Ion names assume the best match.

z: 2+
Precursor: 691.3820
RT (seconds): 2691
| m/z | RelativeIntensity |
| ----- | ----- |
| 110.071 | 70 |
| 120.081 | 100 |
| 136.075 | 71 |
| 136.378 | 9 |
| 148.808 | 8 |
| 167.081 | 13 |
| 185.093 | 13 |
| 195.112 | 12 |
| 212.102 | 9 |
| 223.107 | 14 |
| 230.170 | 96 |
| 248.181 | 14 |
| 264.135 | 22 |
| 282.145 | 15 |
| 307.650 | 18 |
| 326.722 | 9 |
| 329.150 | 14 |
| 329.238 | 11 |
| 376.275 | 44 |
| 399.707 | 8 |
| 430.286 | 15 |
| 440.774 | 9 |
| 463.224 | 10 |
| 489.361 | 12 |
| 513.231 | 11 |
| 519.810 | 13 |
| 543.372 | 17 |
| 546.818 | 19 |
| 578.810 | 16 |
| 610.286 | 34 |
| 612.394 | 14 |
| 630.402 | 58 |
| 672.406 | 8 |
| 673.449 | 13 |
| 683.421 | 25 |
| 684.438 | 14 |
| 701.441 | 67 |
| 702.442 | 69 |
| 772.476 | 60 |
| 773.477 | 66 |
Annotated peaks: y2 +YF = 329.150; y4 +PS = 513.231; y5 +P = 610.286; b1 +(tmt)-V = 329.238; b2 +T = 430.286; b3 +L = 543.372; b4 +S = 630.402; b5 +A = 701.441; b6 +A = 772.476; b4-H2O = 612.394; b5-H2O = 683.421; a5 = 673.449; int PS-H2O = 167.081; int PS = 185.093; int PP = 195.112; int PPS-H2O = 264.135; int PPS = 282.145; Imm-F = 120.081; Imm-Y = 136.075; cleaved tag = 230.170
Call: (tmt)-VTLSAAPPSYF
Assignment confidence: secure, 99%
Modifications: a TMT 6/10/11-plex tag on the N-terminus | Precursor mass error: +0.2 ppm | Explained intensity: 61% | Bond coverage: 8 of 10 | Source protein: Spondin-1 (SPON1, Q9HCB6) | Position in protein: 80-90 | Cleavage: one end was not made by the enzyme | Residues whose order the peaks leave open: P8-S9, Y10-F11

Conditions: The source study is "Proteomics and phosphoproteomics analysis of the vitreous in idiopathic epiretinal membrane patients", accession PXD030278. Sample origin: Homo sapiens. Sample conditions: material: vitreous humor. The enzyme used for digestion was trypsin. MS instrument: Orbitrap Exploris 480 | fragmentation: HCD.